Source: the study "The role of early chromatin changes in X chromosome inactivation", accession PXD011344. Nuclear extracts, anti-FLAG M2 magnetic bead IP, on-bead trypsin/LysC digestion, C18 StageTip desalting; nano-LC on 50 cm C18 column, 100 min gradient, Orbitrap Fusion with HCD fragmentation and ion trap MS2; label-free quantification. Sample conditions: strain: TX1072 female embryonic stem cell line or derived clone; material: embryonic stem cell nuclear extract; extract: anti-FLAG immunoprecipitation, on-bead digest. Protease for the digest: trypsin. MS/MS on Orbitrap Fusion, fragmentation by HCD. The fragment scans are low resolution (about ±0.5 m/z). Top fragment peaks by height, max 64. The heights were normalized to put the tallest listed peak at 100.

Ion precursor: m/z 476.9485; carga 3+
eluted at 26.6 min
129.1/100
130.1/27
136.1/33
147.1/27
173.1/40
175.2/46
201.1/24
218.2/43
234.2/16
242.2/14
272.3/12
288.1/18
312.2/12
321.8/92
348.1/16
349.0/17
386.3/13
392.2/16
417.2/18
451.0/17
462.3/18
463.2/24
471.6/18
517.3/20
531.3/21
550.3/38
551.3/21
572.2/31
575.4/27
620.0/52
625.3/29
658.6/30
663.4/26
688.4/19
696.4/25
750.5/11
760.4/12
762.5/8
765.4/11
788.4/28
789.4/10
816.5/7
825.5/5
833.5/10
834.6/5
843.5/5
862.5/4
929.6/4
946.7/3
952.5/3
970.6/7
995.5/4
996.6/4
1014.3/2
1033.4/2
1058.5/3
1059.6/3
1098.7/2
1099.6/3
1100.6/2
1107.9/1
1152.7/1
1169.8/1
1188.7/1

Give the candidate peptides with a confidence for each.
1) LKEEIKILEDAK - 99%

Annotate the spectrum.
129.1,y1-18
147.1,y1
201.1,y2-17
218.2,y2
242.2,b2
288.1,y5(2+)
462.3,y4
575.4,y5
658.6,y11(2+)
688.4,y6
816.5,y7
929.6,y8
1058.5,y9

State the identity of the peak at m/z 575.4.
The peak at m/z 575.4 is the ion y5, which here means the last 5 residues (LEDAK), charge 1+.

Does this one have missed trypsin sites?
2; cleavage was missed after K2 and K6.

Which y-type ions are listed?
y1, y2, y4, y5, y6, y7, y8, y9 and y11.